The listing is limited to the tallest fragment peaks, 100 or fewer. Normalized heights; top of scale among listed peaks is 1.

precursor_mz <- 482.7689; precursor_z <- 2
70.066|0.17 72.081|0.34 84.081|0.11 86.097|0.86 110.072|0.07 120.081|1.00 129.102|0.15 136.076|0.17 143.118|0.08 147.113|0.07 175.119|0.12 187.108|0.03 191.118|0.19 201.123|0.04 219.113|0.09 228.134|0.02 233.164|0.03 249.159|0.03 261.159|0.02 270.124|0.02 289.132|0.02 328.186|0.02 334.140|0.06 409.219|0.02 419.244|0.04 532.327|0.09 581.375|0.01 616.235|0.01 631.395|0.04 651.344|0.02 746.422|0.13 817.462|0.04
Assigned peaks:
ion	m/z
y1	175.119
y3	419.244
y4	532.327
y5	631.395
y6	746.422
y7	817.462
b2	219.113
b3	334.140
y2-NH3	289.132
a2	191.118
internal-DVL	328.186
immonium V	72.081
immonium L/I	86.097
immonium F	120.081
Leading candidate: FADVLLMR
Match confidence: 0.99
Mods: none | Formula: C44H73N11O11S | Calculated mass: 963.5212 Da | Precursor error: +2.1 ppm | Backbone bonds with an ion: 6 of 7 | Precursor neutral mass: 963.523 Da | Order taken from the database: L6-M7

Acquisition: The digesting enzyme was trypsin. Which instrument? Q Exactive HF.